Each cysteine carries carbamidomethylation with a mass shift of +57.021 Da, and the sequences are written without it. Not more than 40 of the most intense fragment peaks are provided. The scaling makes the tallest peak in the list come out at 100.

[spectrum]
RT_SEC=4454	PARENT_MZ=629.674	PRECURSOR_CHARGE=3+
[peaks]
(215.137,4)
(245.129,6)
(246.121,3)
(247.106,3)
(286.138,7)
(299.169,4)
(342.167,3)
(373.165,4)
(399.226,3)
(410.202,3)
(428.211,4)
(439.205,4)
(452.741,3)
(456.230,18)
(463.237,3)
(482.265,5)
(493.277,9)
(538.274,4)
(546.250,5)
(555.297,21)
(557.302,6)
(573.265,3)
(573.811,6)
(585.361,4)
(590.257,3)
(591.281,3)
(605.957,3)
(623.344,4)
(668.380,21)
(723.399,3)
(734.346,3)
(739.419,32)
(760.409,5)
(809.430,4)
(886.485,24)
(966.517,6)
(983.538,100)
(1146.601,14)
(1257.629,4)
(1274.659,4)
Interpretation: TIVEGIQYPFAIVSHGR
Match confidence: firm, 99%
Competing matches: nothing close
PTMs: none; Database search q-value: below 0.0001; Precursor neutral mass: 1886.000 Da
Fragment matches:
456.230: y4
555.297: y5
668.380: y6
739.419: y7
886.485: y8
983.538: y9
1146.601: y10
1274.659: y11
215.137: b2
439.205: y4-NH3
538.274: y5-NH3
966.517: y9-NH3
1257.629: y11-NH3
723.399: b7-H2O
245.129: internal PF
286.138: internal VEG
299.169: internal GIQ
428.211: internal EGIQ

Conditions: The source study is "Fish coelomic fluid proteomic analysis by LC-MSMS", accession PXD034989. Digestion enzyme: trypsin. The instrument in this experiment was timsTOF Pro.